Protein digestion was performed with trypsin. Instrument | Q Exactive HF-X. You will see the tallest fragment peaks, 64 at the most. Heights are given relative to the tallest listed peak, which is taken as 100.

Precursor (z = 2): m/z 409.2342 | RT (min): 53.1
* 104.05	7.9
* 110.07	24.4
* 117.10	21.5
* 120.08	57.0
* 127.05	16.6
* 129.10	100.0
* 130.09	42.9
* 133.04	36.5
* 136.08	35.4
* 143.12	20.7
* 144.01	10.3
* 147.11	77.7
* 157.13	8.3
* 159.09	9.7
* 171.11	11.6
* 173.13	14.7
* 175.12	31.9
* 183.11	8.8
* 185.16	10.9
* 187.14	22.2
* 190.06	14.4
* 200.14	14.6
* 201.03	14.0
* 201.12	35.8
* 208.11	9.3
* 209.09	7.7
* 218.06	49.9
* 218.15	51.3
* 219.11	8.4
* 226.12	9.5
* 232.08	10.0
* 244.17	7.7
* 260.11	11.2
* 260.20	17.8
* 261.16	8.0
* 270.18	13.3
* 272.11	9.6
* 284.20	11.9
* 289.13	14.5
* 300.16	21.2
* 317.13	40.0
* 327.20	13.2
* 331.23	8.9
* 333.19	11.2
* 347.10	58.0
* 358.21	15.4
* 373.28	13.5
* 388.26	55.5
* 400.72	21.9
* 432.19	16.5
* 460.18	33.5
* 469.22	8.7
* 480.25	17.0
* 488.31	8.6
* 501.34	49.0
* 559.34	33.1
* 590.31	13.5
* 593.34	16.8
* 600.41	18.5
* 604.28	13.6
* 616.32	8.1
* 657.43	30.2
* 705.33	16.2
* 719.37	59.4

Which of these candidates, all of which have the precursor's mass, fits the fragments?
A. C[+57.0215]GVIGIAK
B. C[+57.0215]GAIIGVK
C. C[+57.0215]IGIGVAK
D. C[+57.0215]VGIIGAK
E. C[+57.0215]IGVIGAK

A (C[+57.0215]GVIGIAK). A count of matched b and y ions gives 9 for A, 4 for B, 4 for C, 7 for D and 5 for E.

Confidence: confident, 99%
Explained peaks:
129.10 → y1-H2O
147.11 → y1
388.26 → y4
218.15 → y2
218.06 → b2
501.34 → y5
130.09 → y1-NH3
317.13 → b3
133.04 → a1
201.12 → y2-NH3
657.43 → y7
400.72 → prec-NH3++
600.41 → y6
200.14 → y2-H2O
289.13 → a3
190.06 → a2
270.18 → internal-GVI
327.20 → internal-GVIG
284.20 → internal-IGI
331.23 → y3
469.22 → b5-H2O